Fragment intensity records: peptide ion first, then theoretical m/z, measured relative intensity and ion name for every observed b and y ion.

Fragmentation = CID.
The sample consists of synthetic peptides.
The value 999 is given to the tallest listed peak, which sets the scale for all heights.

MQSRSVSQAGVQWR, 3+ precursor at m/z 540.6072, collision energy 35
175.119	24	y1
181.103	7	y2²⁺
245.132	20	y3²⁺
252.123	9	b4²⁺
260.106	117	b2
294.666	45	y4²⁺
323.177	26	y5²⁺
345.174	45	b6²⁺
347.138	28	b3
358.696	94	y6²⁺
361.198	158	y2
388.690	55	b7²⁺
422.725	80	y7²⁺
452.719	253	b8²⁺
466.241	120	y8²⁺
488.237	494	b9²⁺
489.257	495	y3
503.239	57	b4
515.775	23	y9²⁺
516.748	238	b10²⁺
559.291	23	y10²⁺
566.282	139	b11²⁺
588.325	219	y4
590.271	41	b5
630.312	102	b12²⁺
637.342	70	y11²⁺
645.347	999	y5
680.858	941	y12²⁺
689.340	143	b6
716.384	450	y6
723.351	57	b13²⁺
744.887	328	y13²⁺
776.372	94	b7
844.442	58	y7
904.431	65	b8
931.474	37	y8
975.468	27	b9
1030.543	1	y9
1032.489	27	b10
1117.575	1	y10
1131.557	6	b11
1259.616	1	b12

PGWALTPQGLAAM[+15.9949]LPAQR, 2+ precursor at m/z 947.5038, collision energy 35
303.178	3	y2
341.161	29	b3
374.215	5	y3
412.198	74	b4
471.267	111	y4
522.287	2	y10²⁺
525.282	77	b5
584.352	45	y5
586.316	5	y11²⁺
626.330	141	b6
634.843	18	y12²⁺
685.366	15	y13²⁺
723.382	10	b7
731.387	47	y6
777.427	11	y15²⁺
802.424	83	y7
851.441	29	b8
870.467	24	y16²⁺
873.461	116	y8
908.462	21	b9
986.545	28	y9
1021.547	52	b10
1043.567	74	y10
1092.584	42	b11
1163.621	28	b12
1171.625	28	y11
1268.678	999	y12
1310.656	37	b13
1369.726	258	y13
1423.740	76	b14
1482.810	63	y14
1520.793	5	b15
1553.847	25	y15
1591.830	7	b16
1719.889	16	b17
1739.926	1	y16
1796.948	1	y17

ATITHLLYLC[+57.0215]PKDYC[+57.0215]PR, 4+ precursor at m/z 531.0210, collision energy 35
173.092	46	b2
175.119	2	y1
262.645	1	b5²⁺
272.172	9	y2
280.134	1	y6³⁺
286.176	3	b3
298.136	2	y4²⁺
312.485	1	y7³⁺
319.187	3	b6²⁺
365.829	6	y8³⁺
375.729	22	b7²⁺
387.224	7	b4
403.523	6	y9³⁺
432.202	9	y3
457.878	28	y10³⁺
468.224	24	y7²⁺
471.264	3	b12³⁺
495.572	9	y11³⁺
509.606	12	b13³⁺
524.283	12	b5
548.239	39	y8²⁺
595.266	6	y4
604.781	62	y9²⁺
612.636	118	y14³⁺
617.304	4	b15³⁺
637.367	14	b6
642.344	7	b11²⁺
649.655	4	b16³⁺
650.331	999	y15³⁺
684.013	181	y16³⁺
686.313	225	y10²⁺
706.392	2	b12²⁺
710.293	8	y5
742.855	68	y11²⁺
750.451	10	b7
799.397	21	y12²⁺
838.388	1	y6
845.437	1	b14²⁺
867.926	1	y13²⁺
913.514	4	b8
935.440	3	y7
1026.598	1	b9

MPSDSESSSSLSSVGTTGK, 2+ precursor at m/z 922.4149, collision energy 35
305.182	60	y3
316.133	24	b3
406.230	52	y4
425.237	3	y9²⁺
431.159	123	b4
463.251	444	y5
512.269	4	y11²⁺
518.192	55	b5
562.320	143	y6
599.302	13	y13²⁺
647.234	190	b6
649.352	365	y7
707.339	10	y15²⁺
734.266	126	b7
736.384	830	y8
808.368	40	y17²⁺
821.298	58	b8
849.468	364	y9
856.895	843	y18²⁺
908.330	51	b9
936.500	396	y10
995.362	44	b10
1023.532	576	y11
1108.446	136	b11
1110.564	599	y12
1195.478	89	b12
1197.596	999	y13
1282.510	39	b13
1326.638	278	y14
1381.579	144	b14
1413.670	343	y15
1438.600	39	b15
1528.697	154	y16
1539.648	44	b16
1615.729	232	y17
1640.696	24	b17
1697.717	17	b18
1712.782	35	y18

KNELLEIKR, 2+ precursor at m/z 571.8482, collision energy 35
175.119	283	y1
243.140	256	b4²⁺
243.145	256	b2
273.174	18	y4²⁺
303.214	125	y2
364.203	32	b6²⁺
372.188	85	b3
386.258	100	y6²⁺
416.298	407	y3
420.745	63	b7²⁺
450.779	251	y7²⁺
485.272	250	b4
507.801	999	y8²⁺
545.341	933	y4
598.356	204	b5
658.425	765	y5
727.398	269	b6
771.509	735	y6
840.483	196	b7
900.551	639	y7
968.578	264	b8
1014.594	907	y8

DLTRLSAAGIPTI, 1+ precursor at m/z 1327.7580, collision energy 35
443.286	3	y4
486.267	30	b4
571.345	14	y6
599.351	20	b5
642.382	6	y7
686.383	7	b6
729.414	9	y8
757.420	18	b7
828.457	27	b8
885.479	110	b9
998.563	149	b10
998.599	149	y10
1095.616	8	b11
1099.647	137	y11
1196.663	72	b12
1212.731	999	y12